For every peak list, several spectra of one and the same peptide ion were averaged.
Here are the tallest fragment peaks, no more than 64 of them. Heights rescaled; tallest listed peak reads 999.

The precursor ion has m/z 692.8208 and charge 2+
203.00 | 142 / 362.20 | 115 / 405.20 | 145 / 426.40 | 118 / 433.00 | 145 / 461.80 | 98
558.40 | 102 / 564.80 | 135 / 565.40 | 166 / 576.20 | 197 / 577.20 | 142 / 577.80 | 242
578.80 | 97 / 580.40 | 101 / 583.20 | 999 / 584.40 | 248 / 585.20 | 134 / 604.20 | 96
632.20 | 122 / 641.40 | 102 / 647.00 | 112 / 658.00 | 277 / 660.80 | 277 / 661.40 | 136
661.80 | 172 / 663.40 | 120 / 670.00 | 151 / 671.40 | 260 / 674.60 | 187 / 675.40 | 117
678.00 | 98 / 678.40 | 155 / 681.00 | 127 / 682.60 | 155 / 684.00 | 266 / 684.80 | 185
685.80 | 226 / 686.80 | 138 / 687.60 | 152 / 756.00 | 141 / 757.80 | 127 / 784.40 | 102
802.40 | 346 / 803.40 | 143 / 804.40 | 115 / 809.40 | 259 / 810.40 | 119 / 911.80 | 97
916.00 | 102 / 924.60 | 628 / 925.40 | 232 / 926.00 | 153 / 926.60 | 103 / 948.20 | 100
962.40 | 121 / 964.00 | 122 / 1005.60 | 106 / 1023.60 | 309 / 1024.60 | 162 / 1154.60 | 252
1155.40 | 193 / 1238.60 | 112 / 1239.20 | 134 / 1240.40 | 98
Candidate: MVMVDLLC(cam)EM(ox)K
How sure: 99%
Other contenders: -
Chemical formula: C57H101N13O18S4
Monoisotopic mass: 1383.6270 Da
Residues whose order the peaks leave open: M1-V2, E9-M10
Peak assignments: y4 at 583.20, y7 at 924.60, b7 at 802.40, y8 at 1023.60, prec-H2O++ at 684.00, b6-H2O at 671.40, y6 at 809.40, y9 at 1154.60, y9++ at 577.80, y7 iso1 at 925.40, b5 at 576.20, y9 iso1 at 1155.40, y8 iso1 at 1024.60, y3-H2O or y6++ at 405.20, b7 iso1 at 803.40, a2 at 203.00, b8 at 962.40, y6 iso1 at 810.40, b3 at 362.20, b10 at 1238.60, b7-H2O at 784.40

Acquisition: The sample was obtained from Danio rerio. For these spectra the fragmentation method was CID. Fragment m/z values are accurate only to about 0.5.